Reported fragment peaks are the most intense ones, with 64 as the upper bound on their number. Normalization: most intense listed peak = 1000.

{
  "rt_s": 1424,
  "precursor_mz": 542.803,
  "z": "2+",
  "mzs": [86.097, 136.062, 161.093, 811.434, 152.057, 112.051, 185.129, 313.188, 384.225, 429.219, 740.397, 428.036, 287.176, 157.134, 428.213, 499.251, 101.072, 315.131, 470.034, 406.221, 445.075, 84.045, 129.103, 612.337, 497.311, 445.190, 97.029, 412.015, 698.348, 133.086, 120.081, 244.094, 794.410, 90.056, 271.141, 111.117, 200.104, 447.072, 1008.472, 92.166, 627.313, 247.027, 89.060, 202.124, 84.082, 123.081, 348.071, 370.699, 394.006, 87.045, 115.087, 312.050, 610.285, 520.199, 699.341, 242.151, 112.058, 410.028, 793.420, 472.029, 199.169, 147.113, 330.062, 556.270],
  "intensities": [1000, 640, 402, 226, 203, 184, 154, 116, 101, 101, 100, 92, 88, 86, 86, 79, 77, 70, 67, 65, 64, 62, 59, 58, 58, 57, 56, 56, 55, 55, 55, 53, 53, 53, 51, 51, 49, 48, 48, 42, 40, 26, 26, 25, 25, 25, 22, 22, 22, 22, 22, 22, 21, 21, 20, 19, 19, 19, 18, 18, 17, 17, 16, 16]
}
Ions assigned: y1 +A 90.056, y2 +A 161.093, b2 +IA 185.129, b3 +Q 313.188, b4 +A 384.225, b5 +I 497.311, b6 +D 612.337, b7 +Q 740.397, b8 +A 811.434, b8-H2O 793.420, b8-NH3 794.410, a2 157.134, int. AQ 200.104, int. DQ 244.094, int. AQA 271.141, int. DQA 315.131, int. QAID 428.213, immonium Q-NH3 84.045, immonium L/I 86.097, immonium Q 101.072
Shortlist:
#1 IAQAIDQALAA [very strong]
PTMs: none; Molecular formula: C47H81N13O16; Intensity explained: 52%; Backbone bonds with an ion: 9 of 10; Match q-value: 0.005; Protein: FrnE protein (CCNA_01919, A0A0H3C932); Residues: 204-214; Organism: Caulobacter vibrioides

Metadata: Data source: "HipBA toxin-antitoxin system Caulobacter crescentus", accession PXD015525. Sample origin: Caulobacter vibrioides NA1000. The study examines three hipBA toxin-antitoxin modules in Caulobacter crescentus and their role in antibiotic persistence and phosphorylation of aminoacyl-tRNA synthetases. These runs are an initial phosphoproteome of unstressed wild-type NA1000 in exponential growth, analysed as strong cation exchange fractions enriched for phosphopeptides. Cleavage enzyme: trypsin. Instrument: Q Exactive, HCD.